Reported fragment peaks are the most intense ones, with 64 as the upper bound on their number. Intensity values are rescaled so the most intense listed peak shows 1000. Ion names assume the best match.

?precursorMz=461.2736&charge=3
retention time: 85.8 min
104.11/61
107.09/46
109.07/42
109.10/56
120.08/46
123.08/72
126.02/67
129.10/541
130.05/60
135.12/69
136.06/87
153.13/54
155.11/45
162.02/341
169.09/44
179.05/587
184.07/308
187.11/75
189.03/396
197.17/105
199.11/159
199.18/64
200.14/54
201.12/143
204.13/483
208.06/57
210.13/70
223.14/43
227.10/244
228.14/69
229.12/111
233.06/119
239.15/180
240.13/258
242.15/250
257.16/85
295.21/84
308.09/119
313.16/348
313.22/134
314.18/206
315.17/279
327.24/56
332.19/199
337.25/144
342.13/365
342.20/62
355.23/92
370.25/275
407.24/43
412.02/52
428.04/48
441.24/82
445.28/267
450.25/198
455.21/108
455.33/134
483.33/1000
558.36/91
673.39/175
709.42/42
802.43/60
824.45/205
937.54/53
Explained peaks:
| m/z | ion |
|---|---|
| 204.13 | y2 |
| 332.19 | y3 |
| 445.28 | y4 |
| 223.14 | y4^2 |
| 558.36 | y5 |
| 673.39 | y6 |
| 802.43 | y7 |
| 450.25 | y8^2 |
| 200.14 | b2 |
| 313.22 | b3 |
| 370.25 | b4 |
| 483.33 | b5 |
| 709.42 | b7 |
| 824.45 | b8 |
| 937.54 | b9 |
| 187.11 | y2-NH3 |
| 314.18 | y3-H2O |
| 315.17 | y3-NH3 |
| 441.24 | y8-H2O^2 |
| 295.21 | b3-H2O |
| 455.33 | a5 |
| 242.15 | int AIG |
| 342.13 | int PED |
| 342.20 | int DLI |
| 355.23 | int LIQ |
| 455.21 | int LPED |
Putative peptide: KAIGLPEDLIQKG
Match confidence: almost certain, 99%
PTMs: none; Chemical formula: C62H108N16O19; Calculated mass: 1380.7977 Da; Mass error: +0.9 ppm; Bonds covered: 10 of 12; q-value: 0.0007; Species: Mus musculus; Neutral mass: 1380.799 Da

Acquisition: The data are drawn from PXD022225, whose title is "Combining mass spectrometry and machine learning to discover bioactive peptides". Sample from Mus musculus. Heat-stabilized tissue extracted with 0.5% acetic acid or 6 M urea, 10 kDa MWCO filtration, C8 StageTips, no reduction/alkylation; nano-LC C18 160 min gradient on Q Exactive/QE HF, top6 HCD DDA. Protease: none. MS2 fragmentation method: HCD.